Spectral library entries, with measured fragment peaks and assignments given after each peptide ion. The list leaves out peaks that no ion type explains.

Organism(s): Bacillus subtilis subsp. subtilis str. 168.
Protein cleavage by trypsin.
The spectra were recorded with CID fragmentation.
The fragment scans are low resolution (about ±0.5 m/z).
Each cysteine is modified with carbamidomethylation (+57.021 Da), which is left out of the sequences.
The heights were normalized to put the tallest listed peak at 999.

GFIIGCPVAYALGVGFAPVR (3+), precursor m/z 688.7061
318.22	66	b3
371.27	267	y3
431.20	115	b4
442.32	258	y4
488.36	74	b5
575.26	111	y11(2+) or b11(2+)
589.43	426	y5
590.40	75	y5 13C
631.80	111	b12(2+)
646.39	999	y6
647.34	253	y6 13C
660.33	177	b13(2+) or y13(2+)
709.30	113	y14(2+)
710.14	162	b14(2+)
738.70	336	b15(2+)
745.54	129	y7
789.03	76	y15(2+)
802.55	274	y8
803.67	85	y8 13C
817.46	215	y16(2+)
844.50	64	b8
847.71	394	b17(2+)
874.25	228	y17(2+)
915.52	86	b9 or y9
1078.70	53	b10
1149.64	107	b11 or y11
1319.77	91	b13 or y13
P(correct): 0.99

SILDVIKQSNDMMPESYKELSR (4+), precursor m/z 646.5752
528.40	23	b5
555.03	75	y9(2+)
607.53	44	b11(2+)
686.23	238	y17(3+) or y11(2+)
719.43	89	y18(3+)
738.41	29	b13(2+)
743.64	70	y12(2+)
757.84	280	y19(3+)
795.48	999	y6
800.64	38	y13(2+)
843.84	21	y14(2+)
P(correct): 0.99

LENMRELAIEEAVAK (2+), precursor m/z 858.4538
517.38	240	y5
646.44	379	y6
737.74	734	y13(2+)
755.61	235	b6-18
756.49	248	b6-17
759.43	305	y7
773.50	271	b6
886.66	273	b7
943.58	325	y9
957.65	911	b8
958.68	233	b8 13C
1070.70	999	b9
1071.68	408	b9 13C
1199.75	628	b10
1200.83	244	b10 13C
1328.85	411	b11
1329.85	368	b11 13C
1399.83	704	b12
1400.86	422	b12 13C
1499.03	947	b13
1499.96	490	b13 13C
1569.91	514	b14
1570.88	507	b14 13C
P(correct): 0.99

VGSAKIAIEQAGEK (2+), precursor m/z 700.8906
297.17	87	b4-18
333.22	59	y3
386.22	44	y4-18
404.37	65	y4
443.35	120	b5
514.32	48	y5-18
515.29	92	y5-17
528.46	76	a6
532.42	117	y5
538.47	200	b6-18
544.05	110	y10(2+)
556.44	320	b6
557.46	91	b6 13C
627.51	193	b7
628.53	75	b7 13C
643.31	64	y6-18
651.61	193	y13(2+)
661.42	252	y6
662.47	72	y6 13C
692.07	425	precursor-18(2+)
740.56	191	b8
741.58	56	b8 13C
774.47	317	y7
775.54	82	y7 13C
845.53	999	y8
846.52	373	y8 13C
869.63	102	b9
870.73	55	b9 13C
958.62	779	y9
959.64	290	y9 13C
997.78	54	b10
1086.80	170	y10
1087.82	68	y10 13C
1125.78	40	b12
1254.78	56	b13
1255.73	43	b13 13C
P(correct): 0.99